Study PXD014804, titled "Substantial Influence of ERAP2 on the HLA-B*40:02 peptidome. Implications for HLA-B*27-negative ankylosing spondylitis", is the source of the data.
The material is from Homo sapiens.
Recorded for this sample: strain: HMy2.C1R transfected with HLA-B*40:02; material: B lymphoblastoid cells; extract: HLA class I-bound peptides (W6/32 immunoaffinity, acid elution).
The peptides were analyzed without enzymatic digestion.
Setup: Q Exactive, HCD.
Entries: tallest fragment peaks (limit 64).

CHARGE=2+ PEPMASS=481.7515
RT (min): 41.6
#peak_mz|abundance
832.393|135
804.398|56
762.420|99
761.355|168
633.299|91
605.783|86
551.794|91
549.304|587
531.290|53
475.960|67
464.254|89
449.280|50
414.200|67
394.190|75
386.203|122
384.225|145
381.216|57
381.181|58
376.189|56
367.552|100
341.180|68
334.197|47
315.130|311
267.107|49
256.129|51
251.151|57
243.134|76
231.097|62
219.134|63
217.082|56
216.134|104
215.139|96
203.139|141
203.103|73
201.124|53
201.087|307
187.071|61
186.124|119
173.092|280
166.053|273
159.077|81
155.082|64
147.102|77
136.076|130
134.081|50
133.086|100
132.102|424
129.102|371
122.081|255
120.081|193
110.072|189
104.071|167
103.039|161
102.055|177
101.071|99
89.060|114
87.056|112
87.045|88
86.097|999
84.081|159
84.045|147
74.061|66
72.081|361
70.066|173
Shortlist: {"AENVPASKF": 0.98}
Mods: none
Molecular formula: C43H67N11O14
Monoisotopic mass: 961.4869 Da
Precursor error: +1.6 ppm
Bonds covered: 4 of 8
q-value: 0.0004
Organism: Homo sapiens
Observed mass: 961.488 Da
Residues the ladder does not order: A1-E2, P5-A6, S7-F9
What each peak is:
- y5, 549.304
- imm V, 72.081
- b3, 315.130
- b2, 201.087
- a2, 173.092
- imm F, 120.081
- imm E, 102.055
- imm P, 70.066
- imm K-NH3, 84.081
- imm E-H2O, 84.045
- int PASK, 384.225
- a4, 386.203
- imm N, 87.056
- y7, 762.420
- b4, 414.200
- y3, 381.216
- y5-H2O, 531.290
- int PAS, 256.129